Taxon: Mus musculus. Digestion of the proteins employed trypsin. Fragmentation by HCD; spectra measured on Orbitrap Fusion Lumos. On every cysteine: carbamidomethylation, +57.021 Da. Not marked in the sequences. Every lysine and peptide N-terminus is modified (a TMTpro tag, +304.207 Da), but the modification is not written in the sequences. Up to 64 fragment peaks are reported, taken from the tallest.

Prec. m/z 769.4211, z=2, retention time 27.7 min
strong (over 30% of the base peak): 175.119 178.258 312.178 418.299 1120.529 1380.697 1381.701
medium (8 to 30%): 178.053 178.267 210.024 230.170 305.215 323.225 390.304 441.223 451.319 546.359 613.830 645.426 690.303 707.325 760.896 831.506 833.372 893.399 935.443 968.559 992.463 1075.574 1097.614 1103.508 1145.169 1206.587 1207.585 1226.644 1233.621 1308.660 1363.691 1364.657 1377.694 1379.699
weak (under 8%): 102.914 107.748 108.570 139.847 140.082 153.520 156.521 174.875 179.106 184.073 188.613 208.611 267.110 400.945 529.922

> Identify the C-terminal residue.
Arginine, written R.

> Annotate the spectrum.
y(1) (175.119), y(2) (312.178), y(8) (1120.529), b(1) (418.299), whole tag (305.215), b(2) (546.359), b(3) (645.426), y(6) (893.399), parent-NH3++ (760.896), b(4) (831.506), b(8) (1363.691), b(7) (1226.644), y(5) (707.325), a(1) (390.304), b(5) (968.559), y(8)-NH3 (1103.508), y(3) (441.223), b(7)++ (613.830), y(7) (992.463), b(6) (1097.614), y(5)-NH3 (690.303)

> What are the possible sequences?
{"IQVWHEEHR": "90%"}

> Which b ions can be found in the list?
b1, b2, b3, b4, b5, b6, b7 and b8.

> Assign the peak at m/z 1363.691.
m/z 1363.691 is b(8): the first 8 residues (IQVWHEEH), charge 1+.

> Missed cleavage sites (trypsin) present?
No.

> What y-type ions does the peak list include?
y1, y2, y3, y5, y6, y7 and y8.